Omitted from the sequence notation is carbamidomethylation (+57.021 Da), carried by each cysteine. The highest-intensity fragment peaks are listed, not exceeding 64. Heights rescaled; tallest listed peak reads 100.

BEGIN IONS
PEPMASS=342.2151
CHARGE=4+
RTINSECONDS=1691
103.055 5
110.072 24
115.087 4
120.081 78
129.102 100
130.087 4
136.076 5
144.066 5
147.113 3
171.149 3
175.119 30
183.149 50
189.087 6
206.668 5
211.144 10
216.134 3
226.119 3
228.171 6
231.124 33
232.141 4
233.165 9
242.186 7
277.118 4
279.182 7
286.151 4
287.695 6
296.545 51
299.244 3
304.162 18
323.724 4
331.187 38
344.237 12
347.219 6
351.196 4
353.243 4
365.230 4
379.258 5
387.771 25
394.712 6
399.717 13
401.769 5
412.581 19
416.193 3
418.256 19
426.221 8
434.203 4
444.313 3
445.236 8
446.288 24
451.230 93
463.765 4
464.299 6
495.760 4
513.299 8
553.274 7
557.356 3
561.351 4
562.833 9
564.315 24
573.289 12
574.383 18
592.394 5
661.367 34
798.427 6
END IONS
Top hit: IKVVKHPIFER, 99%
Mods: none | Molecular formula: C65H108N18O14 | Calculated monoisotopic mass: 1364.8292 Da | Error: +1.5 ppm | Backbone bonds with an ion: 10 of 10 | Observed mass: 1364.831 Da | Stretches of unproven order: none
Ion assignments:
- imm(H), 110.072
- imm(F), 120.081
- y1, 175.119
- int PI-28, 183.149
- int PI, 211.144
- y3(2+), 226.119
- int KV, 228.171
- b2, 242.186
- int FE, 277.118
- y2-18, 286.151
- y2, 304.162
- y5(2+), 331.187
- b6-18(2+), 344.237
- b6(2+), 353.243
- int VKH, 365.230
- y6(2+), 399.717
- b7(2+), 401.769
- y10(3+), 418.256
- y3-17, 434.203
- y3, 451.230
- y7(2+), 463.765
- int VVKH, 464.299
- y8(2+), 513.299
- y9(2+), 562.833
- y4, 564.315
- y5, 661.367
- y6, 798.427

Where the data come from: Sample origin: Homo sapiens. The sample: strain: K562; material: cytoplasmic fraction; extract: total protein; method: nanoLC-MS/MS Q Exactive Plus, data-dependent; fraction: unfractionated. Enzymatic digestion was performed using trypsin. Note that fragmentation was by HCD.